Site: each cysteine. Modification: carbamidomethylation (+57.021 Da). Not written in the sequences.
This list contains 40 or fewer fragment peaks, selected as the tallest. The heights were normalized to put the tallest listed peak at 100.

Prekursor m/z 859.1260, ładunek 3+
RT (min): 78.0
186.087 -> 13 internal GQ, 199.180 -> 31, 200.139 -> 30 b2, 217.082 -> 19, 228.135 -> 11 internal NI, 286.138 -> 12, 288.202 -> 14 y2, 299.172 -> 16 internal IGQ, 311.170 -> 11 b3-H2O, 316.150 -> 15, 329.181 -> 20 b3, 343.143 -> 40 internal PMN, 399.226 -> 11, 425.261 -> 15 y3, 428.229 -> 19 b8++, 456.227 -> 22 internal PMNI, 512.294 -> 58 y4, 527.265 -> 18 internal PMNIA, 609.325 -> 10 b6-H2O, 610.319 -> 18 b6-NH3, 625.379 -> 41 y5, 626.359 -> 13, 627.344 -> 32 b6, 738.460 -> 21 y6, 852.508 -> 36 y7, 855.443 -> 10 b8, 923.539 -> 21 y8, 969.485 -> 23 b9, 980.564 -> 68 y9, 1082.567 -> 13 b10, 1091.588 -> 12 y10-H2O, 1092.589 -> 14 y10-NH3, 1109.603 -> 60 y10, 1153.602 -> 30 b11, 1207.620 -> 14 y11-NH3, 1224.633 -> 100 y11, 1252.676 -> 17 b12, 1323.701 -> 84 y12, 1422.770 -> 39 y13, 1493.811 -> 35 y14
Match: AKEIGQPMNIAVVDEGANLISHIR (99%)
Mods: none; Molecular formula: C111H187N33O35S; Monoisotopic mass: 2574.3588 Da; Explained intensity: 91%; Source protein: Uncharacterized conserved protein GlcG, DUF336 family (SAMN04488557_3232, A0A1I7NSI8); Precursor neutral mass: 2574.356 Da; Order not shown by the fragments: A1-K2, I4-Q6, P7-M8, I23-R24

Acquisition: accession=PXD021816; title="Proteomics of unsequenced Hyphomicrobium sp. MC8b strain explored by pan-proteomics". In terms of species, the sample is from Hyphomicrobium sp. MC8b. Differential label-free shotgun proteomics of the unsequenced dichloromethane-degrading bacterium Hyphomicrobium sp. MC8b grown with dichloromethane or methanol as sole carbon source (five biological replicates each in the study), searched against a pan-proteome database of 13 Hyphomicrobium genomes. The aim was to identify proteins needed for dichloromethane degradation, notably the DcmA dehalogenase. Recorded for this sample: strain: MC8b; material: cells; medium: mineral minimal medium; time: exponential phase; genome: PRJEB40967. The enzyme used for digestion was trypsin. Acquired on Q Exactive HF.